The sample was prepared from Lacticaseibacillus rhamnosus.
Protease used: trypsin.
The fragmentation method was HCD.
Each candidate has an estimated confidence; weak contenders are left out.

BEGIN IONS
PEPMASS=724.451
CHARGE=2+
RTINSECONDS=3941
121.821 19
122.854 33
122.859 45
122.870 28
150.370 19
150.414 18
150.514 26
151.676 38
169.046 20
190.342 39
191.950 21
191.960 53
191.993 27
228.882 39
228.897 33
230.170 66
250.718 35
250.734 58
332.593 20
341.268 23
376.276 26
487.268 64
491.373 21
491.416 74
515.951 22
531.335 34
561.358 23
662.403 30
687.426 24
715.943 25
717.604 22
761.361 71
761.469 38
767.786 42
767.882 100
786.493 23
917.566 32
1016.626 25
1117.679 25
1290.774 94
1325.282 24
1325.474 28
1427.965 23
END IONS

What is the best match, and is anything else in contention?
#1 (+229.16)-TTVGVVTNAK(+229.16) (99%)

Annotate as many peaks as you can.
230.170 intact tag
761.469 y(5)
531.335 b(3)
917.566 y(7)
662.403 y(4)
376.276 y(1)
715.943 parent-17^2
1016.626 y(8)
1117.679 y(9)
687.426 b(5)
561.358 y(3)
786.493 b(6)

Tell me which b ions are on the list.
b3, b5 and b6.

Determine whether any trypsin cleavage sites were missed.
Missed cleavages: none.

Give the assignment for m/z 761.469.
m/z: 761.469 | Ion: y(5) | Description: the last 5 residues (VTNAK), charge 1+

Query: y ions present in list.
y1, y3, y4, y5, y7, y8 and y9.